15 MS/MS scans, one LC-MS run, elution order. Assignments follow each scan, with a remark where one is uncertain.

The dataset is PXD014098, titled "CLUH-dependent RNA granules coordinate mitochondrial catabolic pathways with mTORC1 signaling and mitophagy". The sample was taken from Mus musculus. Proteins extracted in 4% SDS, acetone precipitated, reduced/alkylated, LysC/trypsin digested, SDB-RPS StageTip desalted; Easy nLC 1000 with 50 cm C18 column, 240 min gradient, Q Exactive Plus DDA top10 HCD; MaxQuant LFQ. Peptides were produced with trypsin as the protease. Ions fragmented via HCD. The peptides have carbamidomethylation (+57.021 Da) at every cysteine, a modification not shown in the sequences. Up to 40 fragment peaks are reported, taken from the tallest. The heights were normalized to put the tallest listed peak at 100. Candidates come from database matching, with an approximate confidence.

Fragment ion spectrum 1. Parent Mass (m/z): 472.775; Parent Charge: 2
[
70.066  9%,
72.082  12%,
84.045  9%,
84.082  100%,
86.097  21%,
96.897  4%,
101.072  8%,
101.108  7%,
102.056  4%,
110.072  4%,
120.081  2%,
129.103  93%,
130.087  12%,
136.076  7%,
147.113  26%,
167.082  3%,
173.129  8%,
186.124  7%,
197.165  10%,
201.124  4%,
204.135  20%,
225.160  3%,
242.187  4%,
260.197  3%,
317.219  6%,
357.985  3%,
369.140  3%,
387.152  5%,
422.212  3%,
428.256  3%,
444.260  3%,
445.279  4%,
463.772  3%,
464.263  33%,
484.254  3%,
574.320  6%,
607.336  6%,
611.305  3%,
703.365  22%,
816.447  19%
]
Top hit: KLEEGQLK
Est. probability: 50%
Other candidates: KELEGQLK - 20%
Two adjacent residues could be the other way round.
Assigned peaks (first sequence): 147.113 -> y1 +K, 260.197 -> y2 +L, 445.279 -> y4 +GQ, 574.320 -> y5 +E, 703.365 -> y6 +E, 816.447 -> y7 +L, 242.187 -> b2 +KL, 129.103 -> y1-H2O, 130.087 -> y1-NH3, 428.256 -> y4-NH3, 225.160 -> b2-NH3, 101.108 -> a1, 463.772 -> precursor-H2O^2, 464.263 -> precursor-NH3^2, 84.045 -> Imm-E-H2O, 84.082 -> Imm-K-NH3, 86.097 -> Imm-L/I, 101.072 -> Imm-Q, 102.056 -> Imm-E

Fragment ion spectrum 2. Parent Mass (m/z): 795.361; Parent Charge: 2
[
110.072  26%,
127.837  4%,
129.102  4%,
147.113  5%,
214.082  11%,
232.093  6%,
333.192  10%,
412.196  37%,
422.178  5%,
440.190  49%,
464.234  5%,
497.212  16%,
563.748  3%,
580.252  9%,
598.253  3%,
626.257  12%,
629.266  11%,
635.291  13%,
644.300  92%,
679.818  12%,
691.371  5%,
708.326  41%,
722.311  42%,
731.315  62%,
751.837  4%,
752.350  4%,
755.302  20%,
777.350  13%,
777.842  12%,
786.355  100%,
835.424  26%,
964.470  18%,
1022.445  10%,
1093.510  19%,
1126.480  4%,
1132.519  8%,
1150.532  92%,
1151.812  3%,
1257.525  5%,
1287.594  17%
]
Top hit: no peptide assigned

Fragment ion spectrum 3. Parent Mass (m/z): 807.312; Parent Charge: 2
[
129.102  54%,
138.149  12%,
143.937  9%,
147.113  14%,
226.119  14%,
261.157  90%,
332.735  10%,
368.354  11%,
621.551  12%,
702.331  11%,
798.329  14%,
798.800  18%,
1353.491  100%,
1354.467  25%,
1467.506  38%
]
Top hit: not identified

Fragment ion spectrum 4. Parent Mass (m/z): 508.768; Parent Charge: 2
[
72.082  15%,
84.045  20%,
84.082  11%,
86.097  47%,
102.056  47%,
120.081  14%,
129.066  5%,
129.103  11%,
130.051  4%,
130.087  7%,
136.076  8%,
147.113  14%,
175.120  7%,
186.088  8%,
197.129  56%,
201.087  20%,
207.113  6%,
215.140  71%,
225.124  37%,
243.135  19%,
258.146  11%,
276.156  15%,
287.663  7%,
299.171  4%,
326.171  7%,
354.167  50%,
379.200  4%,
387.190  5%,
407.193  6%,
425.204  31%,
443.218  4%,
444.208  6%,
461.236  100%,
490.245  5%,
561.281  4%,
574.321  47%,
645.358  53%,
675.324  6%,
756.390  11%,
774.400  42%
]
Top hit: ELEAWGRR
Est. probability: 45%
Other candidates: ELELELDR - 15%
The fragments do not clearly separate these candidates.
Assigned peaks (first sequence): 175.120 -> y1 +R, 574.321 -> y4 +WGR, 287.663 -> y4^2, 645.358 -> y5 +A, 774.400 -> y6 +E, 243.135 -> b2 +EL, 443.218 -> b4 +EA, 756.390 -> y6-H2O, 225.124 -> b2-H2O, 354.167 -> b3-H2O, 425.204 -> b4-H2O, 102.056 -> a1, 215.140 -> a2, 201.087 -> int. EA, 84.045 -> Imm-E-H2O, 86.097 -> Imm-L/I

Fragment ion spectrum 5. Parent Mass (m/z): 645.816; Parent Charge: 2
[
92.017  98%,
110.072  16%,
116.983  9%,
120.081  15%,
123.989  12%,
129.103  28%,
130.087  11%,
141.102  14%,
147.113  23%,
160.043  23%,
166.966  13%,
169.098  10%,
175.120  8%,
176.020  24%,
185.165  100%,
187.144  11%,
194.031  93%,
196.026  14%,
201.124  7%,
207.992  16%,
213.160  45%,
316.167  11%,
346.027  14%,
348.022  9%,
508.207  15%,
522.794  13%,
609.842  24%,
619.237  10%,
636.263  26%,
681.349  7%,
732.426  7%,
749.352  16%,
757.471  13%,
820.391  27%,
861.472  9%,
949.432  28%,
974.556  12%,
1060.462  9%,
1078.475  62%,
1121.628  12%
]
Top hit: LVESDSDVNANK
Est. probability: 60%
Assigned peaks: 147.113 -> y1 +K, 949.432 -> y9, 1078.475 -> y10 +E, 213.160 -> b2 +LV, 129.103 -> y1-H2O, 130.087 -> y1-NH3, 1060.462 -> y10-H2O, 185.165 -> a2

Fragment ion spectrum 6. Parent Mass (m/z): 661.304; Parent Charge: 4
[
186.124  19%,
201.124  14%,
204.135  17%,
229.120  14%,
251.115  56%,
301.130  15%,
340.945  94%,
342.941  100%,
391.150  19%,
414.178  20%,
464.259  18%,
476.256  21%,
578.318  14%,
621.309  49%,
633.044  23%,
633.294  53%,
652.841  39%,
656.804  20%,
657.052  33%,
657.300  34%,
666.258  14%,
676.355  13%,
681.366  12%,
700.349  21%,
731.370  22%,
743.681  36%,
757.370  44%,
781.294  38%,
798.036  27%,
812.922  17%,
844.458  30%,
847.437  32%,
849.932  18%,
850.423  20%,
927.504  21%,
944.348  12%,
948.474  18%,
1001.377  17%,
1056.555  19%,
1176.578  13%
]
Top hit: no reliable match

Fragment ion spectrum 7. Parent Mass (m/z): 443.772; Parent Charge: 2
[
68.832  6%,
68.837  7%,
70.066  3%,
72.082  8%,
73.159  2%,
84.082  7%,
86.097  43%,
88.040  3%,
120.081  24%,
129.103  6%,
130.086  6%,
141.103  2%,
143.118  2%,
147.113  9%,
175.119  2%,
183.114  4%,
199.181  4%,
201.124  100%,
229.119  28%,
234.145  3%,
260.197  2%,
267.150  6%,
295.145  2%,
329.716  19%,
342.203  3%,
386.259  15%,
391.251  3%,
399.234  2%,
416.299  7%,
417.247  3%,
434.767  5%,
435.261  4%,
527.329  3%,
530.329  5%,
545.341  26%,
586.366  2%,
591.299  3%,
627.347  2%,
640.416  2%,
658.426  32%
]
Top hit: DLLERLK
Est. probability: 90%
Elemental formula: C39H71N11O12
Explained intensity: 78%
Assigned peaks: 147.113 -> y1 +K, 260.197 -> y2 +L, 416.299 -> y3 +R, 545.341 -> y4 +E, 658.426 -> y5 +L, 329.716 -> y5^2, 386.259 -> y6^2 +L, 229.119 -> b2 +DL, 342.203 -> b3 +L, 627.347 -> b5 +ER, 129.103 -> y1-H2O, 130.086 -> y1-NH3, 527.329 -> y4-H2O, 640.416 -> y5-H2O, 88.040 -> a1, 201.124 -> a2, 434.767 -> precursor-H2O^2, 435.261 -> precursor-NH3^2, 399.234 -> int. LER, 84.082 -> Imm-K-NH3, 86.097 -> Imm-L/I

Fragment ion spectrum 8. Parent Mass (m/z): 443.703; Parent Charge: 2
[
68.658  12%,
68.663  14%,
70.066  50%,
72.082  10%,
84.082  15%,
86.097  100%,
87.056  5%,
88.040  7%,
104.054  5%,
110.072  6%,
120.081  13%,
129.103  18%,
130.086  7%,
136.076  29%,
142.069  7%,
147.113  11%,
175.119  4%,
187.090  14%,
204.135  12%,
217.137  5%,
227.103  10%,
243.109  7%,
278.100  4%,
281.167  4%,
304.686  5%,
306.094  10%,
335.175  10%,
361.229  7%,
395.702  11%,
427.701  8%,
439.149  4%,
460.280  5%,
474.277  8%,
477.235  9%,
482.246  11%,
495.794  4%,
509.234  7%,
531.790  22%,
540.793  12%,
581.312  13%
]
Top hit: no reliable match

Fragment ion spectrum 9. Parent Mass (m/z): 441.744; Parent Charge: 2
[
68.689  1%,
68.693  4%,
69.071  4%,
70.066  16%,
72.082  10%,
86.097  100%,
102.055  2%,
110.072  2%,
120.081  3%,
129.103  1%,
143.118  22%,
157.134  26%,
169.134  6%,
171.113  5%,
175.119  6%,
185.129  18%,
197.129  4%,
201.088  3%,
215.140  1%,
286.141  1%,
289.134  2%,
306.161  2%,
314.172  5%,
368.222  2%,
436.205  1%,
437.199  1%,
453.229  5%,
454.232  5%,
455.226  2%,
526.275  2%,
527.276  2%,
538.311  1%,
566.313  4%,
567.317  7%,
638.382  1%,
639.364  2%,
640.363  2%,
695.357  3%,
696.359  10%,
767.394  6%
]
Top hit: unassigned

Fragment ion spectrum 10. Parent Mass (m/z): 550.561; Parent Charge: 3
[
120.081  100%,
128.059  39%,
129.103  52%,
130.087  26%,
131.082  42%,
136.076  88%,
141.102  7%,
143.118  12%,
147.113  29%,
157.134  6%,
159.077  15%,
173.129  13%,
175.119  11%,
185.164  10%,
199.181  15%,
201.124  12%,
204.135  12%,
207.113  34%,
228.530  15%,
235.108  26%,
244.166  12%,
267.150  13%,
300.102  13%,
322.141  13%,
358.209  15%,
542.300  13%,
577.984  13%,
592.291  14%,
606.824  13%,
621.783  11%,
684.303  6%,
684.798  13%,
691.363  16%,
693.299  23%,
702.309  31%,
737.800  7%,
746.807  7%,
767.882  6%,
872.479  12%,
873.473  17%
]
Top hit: unidentified

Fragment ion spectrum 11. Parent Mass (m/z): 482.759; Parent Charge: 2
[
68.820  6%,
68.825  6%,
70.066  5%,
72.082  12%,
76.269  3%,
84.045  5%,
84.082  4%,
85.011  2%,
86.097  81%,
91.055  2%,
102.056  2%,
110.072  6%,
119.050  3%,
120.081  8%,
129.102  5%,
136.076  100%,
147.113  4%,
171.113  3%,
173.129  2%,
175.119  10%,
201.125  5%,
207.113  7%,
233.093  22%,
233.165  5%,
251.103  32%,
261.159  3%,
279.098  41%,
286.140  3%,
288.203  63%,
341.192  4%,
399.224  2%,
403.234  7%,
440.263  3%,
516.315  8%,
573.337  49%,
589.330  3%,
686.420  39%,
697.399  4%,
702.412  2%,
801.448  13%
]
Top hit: YDRQRAR
Est. probability: 25%
Assigned peaks: 175.119 -> y1 +R, 686.420 -> y5, 801.448 -> y6 +D, 279.098 -> b2 +YD, 251.103 -> a2, 84.045 -> Imm-Q-NH3, 136.076 -> Imm-Y

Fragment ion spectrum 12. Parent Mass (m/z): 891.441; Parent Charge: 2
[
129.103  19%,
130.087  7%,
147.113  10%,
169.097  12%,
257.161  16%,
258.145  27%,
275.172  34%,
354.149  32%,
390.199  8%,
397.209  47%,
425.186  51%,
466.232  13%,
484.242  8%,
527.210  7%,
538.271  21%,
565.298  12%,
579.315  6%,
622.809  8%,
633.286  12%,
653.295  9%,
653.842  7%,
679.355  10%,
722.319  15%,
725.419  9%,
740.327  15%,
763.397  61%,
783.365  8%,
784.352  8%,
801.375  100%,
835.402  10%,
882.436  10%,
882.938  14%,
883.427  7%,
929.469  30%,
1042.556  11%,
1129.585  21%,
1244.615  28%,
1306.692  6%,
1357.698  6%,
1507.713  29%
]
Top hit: unidentified

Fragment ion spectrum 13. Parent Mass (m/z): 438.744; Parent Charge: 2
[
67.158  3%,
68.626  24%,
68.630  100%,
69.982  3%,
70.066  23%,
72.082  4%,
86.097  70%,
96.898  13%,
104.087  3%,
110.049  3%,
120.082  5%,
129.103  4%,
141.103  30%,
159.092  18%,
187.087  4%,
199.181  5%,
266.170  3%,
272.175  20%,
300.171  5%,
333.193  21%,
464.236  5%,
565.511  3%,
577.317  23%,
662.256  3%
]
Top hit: no peptide assigned

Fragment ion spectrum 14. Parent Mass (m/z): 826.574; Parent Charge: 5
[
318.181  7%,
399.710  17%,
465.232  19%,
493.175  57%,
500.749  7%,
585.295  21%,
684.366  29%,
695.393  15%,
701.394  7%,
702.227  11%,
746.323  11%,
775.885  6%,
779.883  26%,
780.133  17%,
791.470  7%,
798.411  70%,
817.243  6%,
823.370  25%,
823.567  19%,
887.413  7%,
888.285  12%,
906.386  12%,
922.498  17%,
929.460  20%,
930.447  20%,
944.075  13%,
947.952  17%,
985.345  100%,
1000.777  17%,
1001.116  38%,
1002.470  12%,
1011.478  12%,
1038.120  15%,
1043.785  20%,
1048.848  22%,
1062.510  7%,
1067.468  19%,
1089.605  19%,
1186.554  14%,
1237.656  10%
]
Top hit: unidentified

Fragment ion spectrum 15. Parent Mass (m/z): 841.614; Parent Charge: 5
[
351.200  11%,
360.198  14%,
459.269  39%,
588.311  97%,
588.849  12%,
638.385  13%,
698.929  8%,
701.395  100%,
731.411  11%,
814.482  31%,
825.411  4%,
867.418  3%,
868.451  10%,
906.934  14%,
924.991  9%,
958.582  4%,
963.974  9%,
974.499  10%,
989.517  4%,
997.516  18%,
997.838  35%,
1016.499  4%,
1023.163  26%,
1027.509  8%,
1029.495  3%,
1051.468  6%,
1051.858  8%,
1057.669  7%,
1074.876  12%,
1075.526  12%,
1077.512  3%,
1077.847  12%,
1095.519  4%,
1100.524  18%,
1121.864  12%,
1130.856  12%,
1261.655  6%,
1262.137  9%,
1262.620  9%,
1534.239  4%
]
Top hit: unidentified